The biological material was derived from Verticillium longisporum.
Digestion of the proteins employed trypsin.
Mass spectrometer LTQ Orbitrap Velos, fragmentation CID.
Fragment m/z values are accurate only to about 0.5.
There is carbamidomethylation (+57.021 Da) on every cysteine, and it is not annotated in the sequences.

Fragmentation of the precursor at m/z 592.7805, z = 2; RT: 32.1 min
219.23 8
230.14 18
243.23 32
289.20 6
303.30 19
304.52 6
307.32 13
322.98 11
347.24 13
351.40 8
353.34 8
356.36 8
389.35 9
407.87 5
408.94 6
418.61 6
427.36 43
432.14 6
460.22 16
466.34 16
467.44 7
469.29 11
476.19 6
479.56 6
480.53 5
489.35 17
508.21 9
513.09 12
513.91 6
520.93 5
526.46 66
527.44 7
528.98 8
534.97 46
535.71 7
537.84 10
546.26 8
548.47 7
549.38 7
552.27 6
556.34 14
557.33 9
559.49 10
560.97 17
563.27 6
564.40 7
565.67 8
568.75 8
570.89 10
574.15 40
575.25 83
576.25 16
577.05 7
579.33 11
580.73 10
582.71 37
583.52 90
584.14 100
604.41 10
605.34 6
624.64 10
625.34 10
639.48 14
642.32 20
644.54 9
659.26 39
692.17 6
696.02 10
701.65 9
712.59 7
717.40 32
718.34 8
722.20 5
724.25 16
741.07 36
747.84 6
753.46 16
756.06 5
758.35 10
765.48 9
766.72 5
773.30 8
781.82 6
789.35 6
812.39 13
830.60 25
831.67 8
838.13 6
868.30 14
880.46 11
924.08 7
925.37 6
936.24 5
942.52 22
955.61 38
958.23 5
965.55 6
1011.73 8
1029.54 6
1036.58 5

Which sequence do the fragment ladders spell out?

Precursor record: m/z 592.7805 | charge 2+ | neutral mass 1183.546 Da.

Start at 19.018 (water plus a proton) and follow the y series from the C-terminus:
y2 243.23: +224.21 = a mass that would fit H + S
y3 356.36: +113.13 = L/I
y4 427.36: +71.00 = A
y5 526.46: +99.10 = V
y6 639.48: +113.02 = L/I
y7 753.46: +113.98 = N
y9 955.61: +202.15 = a mass that would fit A + M, or D + S, or T + T
Interval from the last y ion to the full peptide (MH+): 228.94 = a mass that would fit D + N, or K/Q + T

b-ion ladder, read starting at the N-terminus, from a single proton (1.007):
b2 230.14: +229.13 = a mass that would fit D + N, or K/Q + T
b4 432.14: +202.00 = a mass that would fit A + M, or D + S, or T + T
b5 546.26: +114.12 = N
b6 659.26: +113.00 = L/I
b7 758.35: +99.09 = V
b9 942.52: +184.17 = a mass that would fit A + L/I, or P + S
b10 1029.54: +87.02 = S
Spacing between the final b ion and MH+ minus water: 137.00 = H

From these steps alone: (229.13 Da)(202.00 Da)NLVALSH. I and L are not distinguished.

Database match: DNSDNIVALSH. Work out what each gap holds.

- DN: calculated 229.070, observed 229.13
- SD: calculated 202.059, observed 202.00
The whole peptide comes to 1183.547 Da, against 1183.546 measured.

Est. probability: 99%
Explained peaks: 243.23: y_2 +SH; 356.36: y_3 +L; 427.36: y_4 +A; 526.46: y_5 +V; 639.48: y_6 +I; 753.46: y_7 +N; 955.61: y_9 +SD; 230.14: b_2 +DN; 432.14: b_4 +SD; 546.26: b_5 +N; 659.26: b_6 +I; 758.35: b_7 +V; 942.52: b_9 +AL; 1029.54: b_10 +S; 642.32: b_6-NH3; 812.39: b_8-NH3; 289.20: a_3; 584.14: precursor-H2O++; 527.44: y_5 M+1